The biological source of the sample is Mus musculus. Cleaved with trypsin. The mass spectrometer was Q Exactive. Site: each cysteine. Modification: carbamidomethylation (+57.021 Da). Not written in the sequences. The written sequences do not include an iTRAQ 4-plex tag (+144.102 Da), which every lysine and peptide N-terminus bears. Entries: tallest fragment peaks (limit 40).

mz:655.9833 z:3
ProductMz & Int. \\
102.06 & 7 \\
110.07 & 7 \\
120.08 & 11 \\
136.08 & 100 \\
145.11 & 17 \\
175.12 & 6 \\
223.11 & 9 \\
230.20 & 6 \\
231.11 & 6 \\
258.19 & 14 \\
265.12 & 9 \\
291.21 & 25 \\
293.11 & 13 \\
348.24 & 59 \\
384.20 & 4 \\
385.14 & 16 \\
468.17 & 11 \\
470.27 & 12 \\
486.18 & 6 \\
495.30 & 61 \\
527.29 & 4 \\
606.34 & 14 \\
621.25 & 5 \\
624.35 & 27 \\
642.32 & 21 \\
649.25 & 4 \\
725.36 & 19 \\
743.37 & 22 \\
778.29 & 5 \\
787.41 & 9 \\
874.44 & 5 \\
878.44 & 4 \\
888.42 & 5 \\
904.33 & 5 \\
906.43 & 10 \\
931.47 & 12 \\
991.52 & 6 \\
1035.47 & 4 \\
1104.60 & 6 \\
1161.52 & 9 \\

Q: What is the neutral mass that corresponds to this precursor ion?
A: Neutral mass = 3 × (m/z − 1.00728) = 1964.928 Da.

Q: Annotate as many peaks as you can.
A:
102.06 → immonium E
120.08 → immonium F
136.08 → immonium Y
145.11 → cleaved tag
230.20 → a1
258.19 → b1
265.12 → int(TY)
291.21 → y1
293.11 → int(YE)
348.24 → y2
385.14 → int(PN[Deamidated]GD)
470.27 → b3
486.18 → int(PN[Deamidated]GDT)
495.30 → y3
527.29 → b4
606.34 → y4-H2O
624.35 → y4
642.32 → b5
649.25 → int(PN[Deamidated]GDTY)
725.36 → b6-H2O
743.37 → b6
787.41 → y5
874.44 → y6
878.44 → a7
888.42 → b7-H2O
906.43 → b7
931.47 → y7
1035.47 → b8
1161.52 → b10-H2O

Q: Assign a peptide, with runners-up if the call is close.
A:
#1 LPN[Deamidated]GDTYEGSYEFGK, 98%

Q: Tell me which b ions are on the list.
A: b1, b3, b4, b5, b6, b7 and b8.

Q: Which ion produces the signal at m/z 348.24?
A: That's y2 at m/z 348.24, in other words the last 2 residues (GK), charge 1+.

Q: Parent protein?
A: Radial spoke head 1 homolog (Rsph1, Q8VIG3), residues 38 to 52.